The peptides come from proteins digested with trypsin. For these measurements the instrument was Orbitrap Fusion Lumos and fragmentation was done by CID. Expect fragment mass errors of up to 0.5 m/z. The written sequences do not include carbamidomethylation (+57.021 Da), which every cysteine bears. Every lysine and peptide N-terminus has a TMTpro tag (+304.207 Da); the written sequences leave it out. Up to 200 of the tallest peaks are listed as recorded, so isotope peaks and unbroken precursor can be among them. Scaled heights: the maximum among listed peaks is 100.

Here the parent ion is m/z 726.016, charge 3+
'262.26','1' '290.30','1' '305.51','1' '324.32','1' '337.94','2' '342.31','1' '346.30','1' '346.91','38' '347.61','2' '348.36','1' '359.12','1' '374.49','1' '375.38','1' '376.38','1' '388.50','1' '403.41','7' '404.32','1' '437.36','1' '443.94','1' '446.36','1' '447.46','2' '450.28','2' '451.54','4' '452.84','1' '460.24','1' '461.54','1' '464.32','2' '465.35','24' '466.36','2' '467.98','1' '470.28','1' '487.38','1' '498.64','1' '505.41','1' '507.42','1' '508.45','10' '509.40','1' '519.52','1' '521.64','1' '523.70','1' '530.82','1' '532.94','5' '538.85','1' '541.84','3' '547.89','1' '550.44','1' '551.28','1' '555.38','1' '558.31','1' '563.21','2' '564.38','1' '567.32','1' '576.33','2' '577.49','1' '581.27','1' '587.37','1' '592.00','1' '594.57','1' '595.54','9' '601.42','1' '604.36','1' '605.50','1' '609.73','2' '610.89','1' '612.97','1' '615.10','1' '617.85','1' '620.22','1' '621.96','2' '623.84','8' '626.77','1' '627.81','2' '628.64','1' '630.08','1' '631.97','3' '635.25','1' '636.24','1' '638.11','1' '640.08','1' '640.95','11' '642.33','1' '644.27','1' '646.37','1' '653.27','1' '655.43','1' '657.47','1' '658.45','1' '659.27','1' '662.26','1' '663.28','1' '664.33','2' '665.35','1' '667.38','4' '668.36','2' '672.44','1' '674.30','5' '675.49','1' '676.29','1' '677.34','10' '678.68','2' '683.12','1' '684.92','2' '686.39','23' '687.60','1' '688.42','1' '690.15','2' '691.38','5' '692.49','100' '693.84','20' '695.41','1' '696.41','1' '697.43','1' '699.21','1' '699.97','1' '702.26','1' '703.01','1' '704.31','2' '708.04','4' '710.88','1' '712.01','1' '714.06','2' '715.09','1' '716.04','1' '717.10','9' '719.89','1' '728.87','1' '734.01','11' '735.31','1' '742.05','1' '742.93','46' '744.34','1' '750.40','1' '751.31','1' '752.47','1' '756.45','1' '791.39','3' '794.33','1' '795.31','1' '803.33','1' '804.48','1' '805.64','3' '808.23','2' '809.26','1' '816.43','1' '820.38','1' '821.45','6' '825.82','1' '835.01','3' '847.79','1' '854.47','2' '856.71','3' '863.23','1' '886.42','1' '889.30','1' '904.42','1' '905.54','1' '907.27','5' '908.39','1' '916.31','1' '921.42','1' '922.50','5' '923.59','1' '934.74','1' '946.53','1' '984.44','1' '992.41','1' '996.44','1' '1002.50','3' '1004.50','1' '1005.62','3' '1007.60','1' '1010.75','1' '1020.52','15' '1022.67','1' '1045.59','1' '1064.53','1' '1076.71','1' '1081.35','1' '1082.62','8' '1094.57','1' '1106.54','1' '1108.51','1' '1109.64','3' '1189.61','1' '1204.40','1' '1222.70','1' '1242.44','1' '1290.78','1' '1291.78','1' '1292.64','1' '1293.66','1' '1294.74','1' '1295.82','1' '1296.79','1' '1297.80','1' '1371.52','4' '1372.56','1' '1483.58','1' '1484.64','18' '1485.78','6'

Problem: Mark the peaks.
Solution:
mz,ion
508.45,y2
595.54,y3
692.49,y4
346.91,y4++
805.64,y5
403.41,y5++
856.71,y13++
465.35,b1
677.34,b3
821.45,b5
922.50,b6
1082.62,b7
541.84,b7++
1371.52,b9
686.39,b9++
1484.64,b10
742.93,b10++
791.39,b11++
835.01,b12++
532.94,b7-H2O++
734.01,b10-H2O++
854.47,b13-H2O++
466.36,b1 isotope
509.40,y2 isotope
923.59,b6 isotope
1372.56,b9 isotope
1485.78,b10 isotope

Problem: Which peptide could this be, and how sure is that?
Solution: CPDGSTCCELPSGK - 99%

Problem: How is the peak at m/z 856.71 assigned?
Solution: The ion y13++ gives the peak at m/z 856.71; it corresponds to the last 13 residues (PDGSTCCELPSGK), charge 2+.

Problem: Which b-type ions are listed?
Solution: b1, b3, b5, b6, b7, b9, b10, b11 and b12.

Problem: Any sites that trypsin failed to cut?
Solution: Zero missed sites.